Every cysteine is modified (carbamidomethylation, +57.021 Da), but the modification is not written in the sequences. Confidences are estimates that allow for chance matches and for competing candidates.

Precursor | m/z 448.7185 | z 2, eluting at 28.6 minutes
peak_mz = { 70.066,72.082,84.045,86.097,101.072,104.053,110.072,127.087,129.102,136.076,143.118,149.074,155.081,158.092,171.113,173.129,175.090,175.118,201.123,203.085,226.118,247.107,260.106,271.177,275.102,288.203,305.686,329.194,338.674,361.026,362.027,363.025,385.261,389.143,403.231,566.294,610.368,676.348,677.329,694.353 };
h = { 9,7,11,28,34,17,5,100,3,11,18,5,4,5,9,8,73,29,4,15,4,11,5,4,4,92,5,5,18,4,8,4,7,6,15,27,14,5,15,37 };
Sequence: AMQYDLR 99%
Formula: C38H61N11O12S; Calculated mass: 895.4222 Da; Backbone bonds with an ion: 5 of 6; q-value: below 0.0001; Source protein: Uncharacterized protein (FRAAL2211, Q0RNM6); Location: 172-178; Organism: Frankia alni; Measured neutral mass: 895.422 Da; Residues whose order the peaks leave open: A1-M2
Fragment ions:
84.045,Q-NH3 immonium
86.097,L/I immonium
101.072,Q immonium
104.053,M immonium
136.076,Y immonium
158.092,y1-NH3
175.090,a2
175.118,y1
203.085,b2
260.106,internal MQ
271.177,y2-NH3
288.203,y2
338.674,y5-H2O++
403.231,y3
566.294,y4
676.348,y5-H2O
677.329,y5-NH3
694.353,y5

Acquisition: Taxonomy: Frankia alni ACN14a. Experimental condition: strain: ACN14a. Digestion enzyme: trypsin. MS used: Q Exactive.